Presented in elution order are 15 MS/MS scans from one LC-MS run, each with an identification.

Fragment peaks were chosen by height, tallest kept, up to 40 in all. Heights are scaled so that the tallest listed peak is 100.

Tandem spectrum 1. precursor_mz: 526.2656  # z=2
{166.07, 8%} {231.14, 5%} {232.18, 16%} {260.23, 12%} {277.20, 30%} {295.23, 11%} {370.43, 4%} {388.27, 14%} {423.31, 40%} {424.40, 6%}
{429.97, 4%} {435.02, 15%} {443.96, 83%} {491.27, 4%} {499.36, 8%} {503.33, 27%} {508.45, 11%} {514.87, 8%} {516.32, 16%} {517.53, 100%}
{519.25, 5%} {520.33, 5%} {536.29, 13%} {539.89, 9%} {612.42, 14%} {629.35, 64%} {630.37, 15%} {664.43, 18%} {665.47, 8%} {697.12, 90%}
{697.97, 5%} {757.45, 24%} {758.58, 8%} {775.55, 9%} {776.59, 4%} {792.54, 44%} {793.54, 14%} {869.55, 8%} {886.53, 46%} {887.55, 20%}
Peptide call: C[Carbamidomethyl]VQQLKEF, 99%
Calculated mass: 1050.5168 Da
Neutral mass: 1050.517 Da
Order not shown by the fragments: C1-V2
Identified fragments: 166.07 y1, 232.18 a2, 260.23 b2, 277.20 y2-H2O, 295.23 y2, 388.27 b3, 423.31 y3, 424.40 y3 isotope, 443.96 b7^2, 499.36 b4-NH3, 516.32 b4, 517.53 prec-H2O^2, 519.25 y4-NH3, 536.29 y4, 612.42 b5-NH3, 629.35 b5, 630.37 b5 isotope, 664.43 y5, 665.47 y5 isotope, 757.45 b6, 758.58 b6 isotope, 775.55 y6-NH3, 776.59 y6-NH3 isotope, 792.54 y6, 793.54 y6 isotope, 869.55 b7-NH3, 886.53 b7, 887.55 b7 isotope

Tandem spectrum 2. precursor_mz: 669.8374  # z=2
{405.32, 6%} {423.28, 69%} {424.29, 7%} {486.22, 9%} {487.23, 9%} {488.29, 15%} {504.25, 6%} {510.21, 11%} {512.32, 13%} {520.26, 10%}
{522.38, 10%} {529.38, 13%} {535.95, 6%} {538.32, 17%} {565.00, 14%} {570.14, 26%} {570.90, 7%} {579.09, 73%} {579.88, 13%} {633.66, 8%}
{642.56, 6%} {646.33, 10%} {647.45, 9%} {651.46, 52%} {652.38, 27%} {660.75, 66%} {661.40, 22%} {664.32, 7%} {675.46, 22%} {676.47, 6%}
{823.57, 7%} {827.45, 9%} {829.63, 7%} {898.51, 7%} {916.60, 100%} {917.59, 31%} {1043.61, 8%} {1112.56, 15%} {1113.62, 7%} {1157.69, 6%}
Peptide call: LIERYPGSPGSY, 99%
Calculated mass: 1337.6616 Da
Neutral mass: 1337.660 Da
Order not shown by the fragments: E3-R4, P6-G7, P9-G10
Identified fragments: 405.32 y4-H2O, 423.28 y4, 424.29 y4 isotope, 510.21 y5, 512.32 b4, 535.95 b10^2, 646.33 y7-H2O, 660.75 prec-H2O^2, 664.32 y7, 675.46 b5, 676.47 b5 isotope, 827.45 y8, 829.63 b7, 898.51 b8-H2O, 916.60 b8, 917.59 b8 isotope, 1112.56 y10, 1113.62 y10 isotope, 1157.69 b11

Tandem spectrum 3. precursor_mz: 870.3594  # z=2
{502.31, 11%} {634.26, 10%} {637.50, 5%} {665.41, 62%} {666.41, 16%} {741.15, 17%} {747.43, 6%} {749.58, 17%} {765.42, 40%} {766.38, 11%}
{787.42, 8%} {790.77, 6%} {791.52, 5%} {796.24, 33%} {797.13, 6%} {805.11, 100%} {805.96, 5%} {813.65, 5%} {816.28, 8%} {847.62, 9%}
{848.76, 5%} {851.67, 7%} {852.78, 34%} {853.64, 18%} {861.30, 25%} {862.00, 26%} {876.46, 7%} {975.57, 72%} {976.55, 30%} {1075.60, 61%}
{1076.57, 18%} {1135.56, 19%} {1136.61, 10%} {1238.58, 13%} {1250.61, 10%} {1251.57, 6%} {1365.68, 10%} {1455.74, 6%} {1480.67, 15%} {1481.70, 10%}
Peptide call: RQGC[Carbamidomethyl]YPNVC[Carbamidomethyl]DDDQL, 99%
Calculated mass: 1738.7039 Da
Neutral mass: 1738.704 Da
Order not shown by the fragments: R1-Q2, G3-C4, P6-N7
Identified fragments: 502.31 b4, 637.50 a5, 665.41 b5, 666.41 b5 isotope, 741.15 b12^2, 747.43 y6-H2O, 765.42 y6, 766.38 y6 isotope, 805.11 b13^2, 861.30 prec-H2O^2, 876.46 b7, 975.57 b8, 976.55 b8 isotope, 1075.60 y9, 1076.57 y9 isotope, 1135.56 b9, 1136.61 b9 isotope, 1238.58 y10, 1250.61 b10, 1251.57 b10 isotope, 1365.68 b11, 1455.74 y12, 1480.67 b12, 1481.70 b12 isotope

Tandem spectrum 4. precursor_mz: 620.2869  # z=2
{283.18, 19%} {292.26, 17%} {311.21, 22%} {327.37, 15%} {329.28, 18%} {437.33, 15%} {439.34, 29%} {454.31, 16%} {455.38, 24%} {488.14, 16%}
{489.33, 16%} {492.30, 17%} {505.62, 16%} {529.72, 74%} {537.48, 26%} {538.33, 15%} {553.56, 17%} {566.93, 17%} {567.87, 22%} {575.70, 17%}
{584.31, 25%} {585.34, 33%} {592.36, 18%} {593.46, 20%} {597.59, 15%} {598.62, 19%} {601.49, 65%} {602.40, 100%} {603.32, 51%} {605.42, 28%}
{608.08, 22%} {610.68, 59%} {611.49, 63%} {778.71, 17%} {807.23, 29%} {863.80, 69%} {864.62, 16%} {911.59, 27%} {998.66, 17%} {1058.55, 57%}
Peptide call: [Acetyl]-AAAAAEQQQFY, 90%
Calculated mass: 1238.5568 Da
Neutral mass: 1238.559 Da
Order not shown by the fragments: A1-A4, A5-Q7
Identified fragments: 311.21 y2-H2O, 327.37 b4, 329.28 y2, 439.34 y3-H2O, 585.34 y4, 611.49 prec-H2O^2, 911.59 b9, 1058.55 b10

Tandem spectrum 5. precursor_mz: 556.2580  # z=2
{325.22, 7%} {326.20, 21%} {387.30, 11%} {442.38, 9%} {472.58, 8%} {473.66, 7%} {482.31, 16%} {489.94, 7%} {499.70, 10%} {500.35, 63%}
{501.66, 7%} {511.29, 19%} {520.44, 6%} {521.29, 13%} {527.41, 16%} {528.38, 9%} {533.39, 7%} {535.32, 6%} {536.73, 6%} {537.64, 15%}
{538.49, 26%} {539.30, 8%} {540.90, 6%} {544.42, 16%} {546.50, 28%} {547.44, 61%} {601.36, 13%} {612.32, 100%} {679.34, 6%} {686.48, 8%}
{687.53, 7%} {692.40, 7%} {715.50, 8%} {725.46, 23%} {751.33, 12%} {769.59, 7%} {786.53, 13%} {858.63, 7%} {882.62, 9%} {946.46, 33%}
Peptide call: SVAEITNAC[Carbamidomethyl]F, 99%
Calculated mass: 1110.5016 Da
Neutral mass: 1110.501 Da
Order not shown by the fragments: S1-E4
Identified fragments: 326.20 y2, 387.30 b4, 482.31 b5-H2O, 500.35 b5, 511.29 y4, 547.44 prec-H2O^2, 601.36 b6, 612.32 y5, 715.50 b7, 725.46 y6, 769.59 b8-NH3, 786.53 b8, 946.46 b9

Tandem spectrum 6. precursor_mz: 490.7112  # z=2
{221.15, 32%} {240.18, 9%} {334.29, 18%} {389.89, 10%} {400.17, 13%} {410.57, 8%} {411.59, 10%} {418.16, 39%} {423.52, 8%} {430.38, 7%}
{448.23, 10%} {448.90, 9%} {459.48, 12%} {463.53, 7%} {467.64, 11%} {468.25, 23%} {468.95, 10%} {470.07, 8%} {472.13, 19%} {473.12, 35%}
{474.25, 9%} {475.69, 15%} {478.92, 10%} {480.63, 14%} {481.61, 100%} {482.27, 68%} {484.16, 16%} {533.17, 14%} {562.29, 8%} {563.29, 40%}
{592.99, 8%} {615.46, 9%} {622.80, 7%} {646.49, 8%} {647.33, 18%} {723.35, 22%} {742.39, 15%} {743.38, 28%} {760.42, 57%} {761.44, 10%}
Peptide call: GTVC[Carbamidomethyl]DDKW, 99%
Calculated mass: 979.4069 Da
Neutral mass: 979.408 Da
Order not shown by the fragments: G1-V3, D6-W8
Identified fragments: 240.18 b3-H2O, 400.17 b4-H2O, 418.16 b4, 448.23 y3, 481.61 prec-H2O^2, 533.17 b5, 563.29 y4, 723.35 y5

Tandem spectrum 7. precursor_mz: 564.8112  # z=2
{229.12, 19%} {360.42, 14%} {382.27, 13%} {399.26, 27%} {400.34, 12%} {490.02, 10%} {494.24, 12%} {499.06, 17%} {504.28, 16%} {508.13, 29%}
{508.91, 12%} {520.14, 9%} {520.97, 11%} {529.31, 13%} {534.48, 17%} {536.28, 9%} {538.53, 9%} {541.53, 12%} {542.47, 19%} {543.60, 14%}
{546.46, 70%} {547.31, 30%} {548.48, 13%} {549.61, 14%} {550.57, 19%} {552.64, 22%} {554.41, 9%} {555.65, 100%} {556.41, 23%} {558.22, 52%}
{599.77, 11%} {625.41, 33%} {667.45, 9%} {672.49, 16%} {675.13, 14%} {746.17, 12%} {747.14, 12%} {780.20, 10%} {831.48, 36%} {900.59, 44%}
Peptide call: IALPTESSTPL, 90%
Calculated mass: 1127.6074 Da
Neutral mass: 1127.608 Da
Order not shown by the fragments: I1-L3, P4-E6, S7-T9, P10-L11
Identified fragments: 229.12 y2, 399.26 y4-H2O, 504.28 y5, 555.65 prec-H2O^2, 625.41 b6, 831.48 y8, 900.59 b9

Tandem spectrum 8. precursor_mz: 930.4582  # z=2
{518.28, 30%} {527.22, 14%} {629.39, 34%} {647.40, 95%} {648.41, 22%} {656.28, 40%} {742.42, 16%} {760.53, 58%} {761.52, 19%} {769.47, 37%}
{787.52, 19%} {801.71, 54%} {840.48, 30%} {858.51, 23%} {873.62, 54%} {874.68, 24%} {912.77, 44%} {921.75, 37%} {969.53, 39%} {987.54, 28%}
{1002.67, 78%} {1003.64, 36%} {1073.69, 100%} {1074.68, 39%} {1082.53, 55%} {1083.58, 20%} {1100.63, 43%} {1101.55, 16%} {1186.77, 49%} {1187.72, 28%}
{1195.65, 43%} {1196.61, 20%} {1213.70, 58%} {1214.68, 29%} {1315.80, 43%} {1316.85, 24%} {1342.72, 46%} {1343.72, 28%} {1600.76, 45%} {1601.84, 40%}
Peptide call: EETGQELAELLEEEKL, 99%
Calculated mass: 1858.9048 Da
Neutral mass: 1858.902 Da
Order not shown by the fragments: T3-Q5, K15-L16
Identified fragments: 518.28 y4, 527.22 b5-H2O, 647.40 y5, 648.41 y5 isotope, 656.28 b6-H2O, 760.53 y6, 761.52 y6 isotope, 769.47 b7-H2O, 787.52 b7, 801.71 y14^2, 840.48 b8-H2O, 858.51 b8, 873.62 y7, 874.68 y7 isotope, 921.75 prec-H2O^2, 969.53 b9-H2O, 987.54 b9, 1002.67 y8, 1003.64 y8 isotope, 1073.69 y9, 1074.68 y9 isotope, 1100.63 b10, 1101.55 b10 isotope, 1186.77 y10, 1187.72 y10 isotope, 1195.65 b11-H2O, 1196.61 b11-H2O isotope, 1213.70 b11, 1214.68 b11 isotope, 1315.80 y11, 1316.85 y11 isotope, 1342.72 b12, 1343.72 b12 isotope, 1600.76 b14

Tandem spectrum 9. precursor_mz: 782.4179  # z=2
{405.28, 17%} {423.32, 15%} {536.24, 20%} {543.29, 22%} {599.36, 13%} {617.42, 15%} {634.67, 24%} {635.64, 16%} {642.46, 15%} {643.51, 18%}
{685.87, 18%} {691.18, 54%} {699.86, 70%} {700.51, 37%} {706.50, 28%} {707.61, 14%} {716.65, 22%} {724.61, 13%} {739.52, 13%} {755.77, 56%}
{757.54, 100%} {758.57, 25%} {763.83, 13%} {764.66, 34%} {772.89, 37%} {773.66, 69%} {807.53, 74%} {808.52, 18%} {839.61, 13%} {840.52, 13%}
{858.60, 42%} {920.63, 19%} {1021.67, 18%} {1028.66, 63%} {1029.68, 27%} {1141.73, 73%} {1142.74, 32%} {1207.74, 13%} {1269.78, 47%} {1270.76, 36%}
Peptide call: VEKGETITGLLQEF, 99%
Calculated mass: 1562.8192 Da
Neutral mass: 1562.821 Da
Order not shown by the fragments: V1-K3, G4-E5, G9-L10, E13-F14
Identified fragments: 405.28 y3-H2O, 423.32 y3, 536.24 y4, 543.29 b5, 706.50 y6, 707.61 y6 isotope, 739.52 b7-H2O, 757.54 b7, 758.57 b7 isotope, 773.66 prec-H2O^2, 807.53 y7, 808.52 y7 isotope, 858.60 b8, 920.63 y8, 1021.67 y9, 1028.66 b10, 1029.68 b10 isotope, 1141.73 b11, 1142.74 b11 isotope, 1207.74 y11, 1269.78 b12, 1270.76 b12 isotope

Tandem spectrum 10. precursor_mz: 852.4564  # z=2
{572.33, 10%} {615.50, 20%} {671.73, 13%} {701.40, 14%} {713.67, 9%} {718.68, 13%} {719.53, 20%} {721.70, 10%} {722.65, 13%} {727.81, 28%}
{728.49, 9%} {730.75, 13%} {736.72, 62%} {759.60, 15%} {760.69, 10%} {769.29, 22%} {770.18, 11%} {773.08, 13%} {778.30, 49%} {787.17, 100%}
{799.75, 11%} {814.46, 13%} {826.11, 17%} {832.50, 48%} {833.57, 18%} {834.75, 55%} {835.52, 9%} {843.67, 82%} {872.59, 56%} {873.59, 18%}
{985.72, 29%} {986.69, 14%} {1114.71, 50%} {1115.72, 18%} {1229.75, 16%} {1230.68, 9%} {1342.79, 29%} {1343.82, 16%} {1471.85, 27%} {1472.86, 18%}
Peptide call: ITTKNSNILEDLETL, 99%
Calculated mass: 1702.8989 Da
Neutral mass: 1702.898 Da
Order not shown by the fragments: I1-N7, T14-L15
Identified fragments: 572.33 y5-H2O, 615.50 b11^2, 701.40 y6-H2O, 719.53 y6, 736.72 b13^2 or y13-H2O^2, 759.60 b7, 787.17 b14^2 or y14-H2O^2, 832.50 y7, 833.57 y7 isotope, 843.67 prec-H2O^2, 872.59 b8, 873.59 b8 isotope, 985.72 b9, 986.69 b9 isotope, 1114.71 b10, 1115.72 b10 isotope, 1229.75 b11, 1230.68 b11 isotope, 1342.79 b12, 1343.82 b12 isotope, 1471.85 b13

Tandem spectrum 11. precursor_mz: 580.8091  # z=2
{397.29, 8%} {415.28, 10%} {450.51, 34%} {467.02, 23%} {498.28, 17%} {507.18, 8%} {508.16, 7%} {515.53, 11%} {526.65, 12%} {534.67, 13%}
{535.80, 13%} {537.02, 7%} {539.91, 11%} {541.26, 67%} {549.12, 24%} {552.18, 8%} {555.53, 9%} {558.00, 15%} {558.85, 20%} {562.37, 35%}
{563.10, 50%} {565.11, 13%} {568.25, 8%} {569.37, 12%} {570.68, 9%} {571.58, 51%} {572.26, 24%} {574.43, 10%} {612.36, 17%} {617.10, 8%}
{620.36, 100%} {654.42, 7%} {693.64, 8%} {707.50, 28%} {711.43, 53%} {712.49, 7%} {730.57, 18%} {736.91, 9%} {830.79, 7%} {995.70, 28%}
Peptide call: SWPGLAVGNLF, 90%
Calculated mass: 1159.6026 Da
Neutral mass: 1159.604 Da
Order not shown by the fragments: S1-L5, G8-L10
Identified fragments: 450.51 y4, 541.26 b5, 549.12 y5, 571.58 prec-H2O^2, 612.36 b6, 620.36 y6, 711.43 b7, 712.49 b7 isotope, 995.70 b10

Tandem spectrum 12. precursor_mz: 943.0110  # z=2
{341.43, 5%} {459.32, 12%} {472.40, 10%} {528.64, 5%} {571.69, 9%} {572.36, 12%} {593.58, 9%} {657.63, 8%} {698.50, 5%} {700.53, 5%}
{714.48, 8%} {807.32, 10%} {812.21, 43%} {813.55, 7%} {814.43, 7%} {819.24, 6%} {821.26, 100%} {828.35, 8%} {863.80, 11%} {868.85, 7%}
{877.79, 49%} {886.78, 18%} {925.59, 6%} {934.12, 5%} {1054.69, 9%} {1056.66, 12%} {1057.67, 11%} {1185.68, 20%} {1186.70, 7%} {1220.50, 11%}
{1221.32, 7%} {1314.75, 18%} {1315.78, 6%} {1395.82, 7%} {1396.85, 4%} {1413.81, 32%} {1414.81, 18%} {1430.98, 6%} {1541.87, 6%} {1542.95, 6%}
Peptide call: [Acetyl]-ASEELQKDLEEVKVLL, 99%
Calculated mass: 1884.0092 Da
Neutral mass: 1884.007 Da
Order not shown by the fragments: S2-E4, Q6-L9
Identified fragments: 459.32 b4, 472.40 y4, 571.69 y5, 572.36 b5, 593.58 y10^2 or b10^2, 657.63 y11^2, 700.53 y6, 812.21 b14-H2O^2, 821.26 b14^2, 877.79 b15^2 or y15-H2O^2, 886.78 y15^2, 934.12 prec-H2O^2, 1056.66 b9, 1185.68 b10, 1186.70 b10 isotope, 1314.75 b11, 1315.78 b11 isotope, 1395.82 b12-H2O, 1413.81 b12, 1414.81 b12 isotope, 1541.87 b13, 1542.95 b13 isotope

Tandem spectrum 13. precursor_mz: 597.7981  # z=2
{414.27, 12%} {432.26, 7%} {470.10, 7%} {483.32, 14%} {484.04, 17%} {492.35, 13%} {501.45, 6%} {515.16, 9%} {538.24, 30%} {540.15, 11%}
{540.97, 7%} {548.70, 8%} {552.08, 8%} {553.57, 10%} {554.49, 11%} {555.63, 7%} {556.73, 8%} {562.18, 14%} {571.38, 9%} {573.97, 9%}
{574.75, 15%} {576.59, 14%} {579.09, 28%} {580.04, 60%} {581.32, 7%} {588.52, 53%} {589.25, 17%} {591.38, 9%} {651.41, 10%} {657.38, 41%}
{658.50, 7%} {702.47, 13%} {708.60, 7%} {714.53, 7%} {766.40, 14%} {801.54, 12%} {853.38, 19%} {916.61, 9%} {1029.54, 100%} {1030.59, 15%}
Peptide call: DLLSDLGSDIF, 99%
Calculated mass: 1193.5816 Da
Neutral mass: 1193.582 Da
Order not shown by the fragments: D1-L3, D9-I10
Identified fragments: 538.24 y5, 588.52 prec-H2O^2, 651.41 y6, 657.38 b6, 658.50 b6 isotope, 714.53 b7, 766.40 y7, 801.54 b8, 853.38 y8, 1029.54 b10, 1030.59 b10 isotope

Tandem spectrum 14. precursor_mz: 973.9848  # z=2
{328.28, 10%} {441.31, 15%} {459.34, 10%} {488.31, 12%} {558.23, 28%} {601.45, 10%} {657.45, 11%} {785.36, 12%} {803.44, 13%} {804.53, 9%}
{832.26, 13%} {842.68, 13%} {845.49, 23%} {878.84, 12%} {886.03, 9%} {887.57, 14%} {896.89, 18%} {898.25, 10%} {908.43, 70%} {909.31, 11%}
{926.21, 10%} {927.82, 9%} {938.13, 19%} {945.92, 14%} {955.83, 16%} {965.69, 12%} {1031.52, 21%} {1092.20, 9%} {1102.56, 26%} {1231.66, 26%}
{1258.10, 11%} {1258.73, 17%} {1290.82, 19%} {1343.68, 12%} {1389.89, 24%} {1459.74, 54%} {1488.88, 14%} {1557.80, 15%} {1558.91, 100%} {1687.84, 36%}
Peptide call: [Acetyl]-SESLVVC[Carbamidomethyl]DVAEDLVEKL, 99%
Calculated mass: 1945.9554 Da
Neutral mass: 1945.955 Da
Order not shown by the fragments: S1-L4, C7-V9
Identified fragments: 328.28 b3-H2O, 441.31 b4-H2O, 459.34 b4, 488.31 y4, 558.23 b5, 601.45 y5, 657.45 b6, 845.49 y7, 908.43 b16^2, 1031.52 b9, 1102.56 b10, 1231.66 b11, 1290.82 y11, 1389.89 y12, 1459.74 b13, 1488.88 y13, 1558.91 b14, 1687.84 b15

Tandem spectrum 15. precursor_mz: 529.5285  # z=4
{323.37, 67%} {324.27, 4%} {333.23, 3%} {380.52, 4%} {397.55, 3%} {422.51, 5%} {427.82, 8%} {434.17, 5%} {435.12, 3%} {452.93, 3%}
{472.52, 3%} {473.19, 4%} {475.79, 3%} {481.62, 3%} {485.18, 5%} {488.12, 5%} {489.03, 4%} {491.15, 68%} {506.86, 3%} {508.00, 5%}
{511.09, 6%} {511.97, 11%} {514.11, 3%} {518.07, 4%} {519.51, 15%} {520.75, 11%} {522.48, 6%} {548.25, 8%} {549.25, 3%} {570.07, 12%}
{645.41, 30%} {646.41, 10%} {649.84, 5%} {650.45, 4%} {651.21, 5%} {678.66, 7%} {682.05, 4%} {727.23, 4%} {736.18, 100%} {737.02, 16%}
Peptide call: VKVKVEPSGITC[Carbamidomethyl]GDPPERF, 90%
Calculated mass: 2114.0830 Da
Neutral mass: 2114.085 Da
Order not shown by the fragments: V1-I10, C12-D14, P16-F19
Identified fragments: 323.37 y5^2, 491.15 b14^3, 519.51 b10^2, 548.25 y4, 549.25 y4 isotope, 570.07 b11^2, 645.41 y5, 646.41 y5 isotope, 736.18 b14^2

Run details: Derived from Homo sapiens. HA-NTNG2 expressed in Expi293F cells, released by PI-PLC, affinity-purified, SDS-PAGE, in-gel chymotrypsin digestion; nano reversed-phase C18 LC-MS/MS on LTQ Orbitrap Velos. The protease here was chymotrypsin. Acquired on LTQ Orbitrap Velos. Expect fragment mass errors of up to 0.5 m/z.